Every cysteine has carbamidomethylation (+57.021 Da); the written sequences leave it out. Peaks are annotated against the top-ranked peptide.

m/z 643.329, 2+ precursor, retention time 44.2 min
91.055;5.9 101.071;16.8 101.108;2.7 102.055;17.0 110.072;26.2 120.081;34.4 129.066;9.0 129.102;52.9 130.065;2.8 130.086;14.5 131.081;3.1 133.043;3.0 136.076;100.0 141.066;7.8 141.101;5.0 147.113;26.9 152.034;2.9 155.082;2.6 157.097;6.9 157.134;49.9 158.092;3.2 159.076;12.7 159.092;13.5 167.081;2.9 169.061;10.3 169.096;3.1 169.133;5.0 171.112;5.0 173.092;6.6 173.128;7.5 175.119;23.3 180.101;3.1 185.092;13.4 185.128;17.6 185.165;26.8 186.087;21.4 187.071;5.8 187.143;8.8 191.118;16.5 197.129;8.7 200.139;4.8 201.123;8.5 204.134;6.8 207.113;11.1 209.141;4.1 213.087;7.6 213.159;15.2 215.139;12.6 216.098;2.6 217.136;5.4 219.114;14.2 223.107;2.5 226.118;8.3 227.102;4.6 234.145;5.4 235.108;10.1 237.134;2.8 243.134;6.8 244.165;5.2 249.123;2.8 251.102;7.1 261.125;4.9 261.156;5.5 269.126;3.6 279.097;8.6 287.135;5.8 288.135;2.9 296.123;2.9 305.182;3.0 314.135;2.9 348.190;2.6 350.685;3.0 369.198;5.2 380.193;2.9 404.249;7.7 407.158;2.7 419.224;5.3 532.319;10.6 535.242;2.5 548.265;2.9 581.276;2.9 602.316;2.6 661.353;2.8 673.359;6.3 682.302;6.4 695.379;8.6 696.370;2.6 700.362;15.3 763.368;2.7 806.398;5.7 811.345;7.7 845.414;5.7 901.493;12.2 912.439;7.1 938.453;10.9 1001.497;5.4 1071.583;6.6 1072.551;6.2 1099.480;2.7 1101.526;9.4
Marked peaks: 147.113 is y1, 404.249 is y4, 532.319 is y6, 695.379 is y7, 938.453 is y9, 1101.526 is y10, 185.128 is b2, 348.190 is b3, 129.102 is y1-H2O, 130.086 is y1-NH3, 806.398 is y8-NH3, 157.134 is a2, 216.098 is int GAS, 407.158 is int YDQ, 101.071 is immonium Q, 101.108 is immonium K, 136.076 is immonium Y
Peptide candidates:
1. AIYDQYGASGLK: 99%
Mods: none | Elemental formula: C58H88N14O19 | Matched intensity: 35% | Backbone bonds with an ion: 6 of 11 | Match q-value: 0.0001 | From protein: J domain-containing protein (PANT1444_LOCUS421, A0A7S0DVI6) | Location: 79-90 | Organism: Phaeocystis antarctica | Measured neutral mass: 1284.643 Da

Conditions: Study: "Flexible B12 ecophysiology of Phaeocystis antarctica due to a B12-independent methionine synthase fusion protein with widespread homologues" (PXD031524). The sample originates from Phaeocystis antarctica. The protease here was trypsin. Mass spectrometer used: Q Exactive.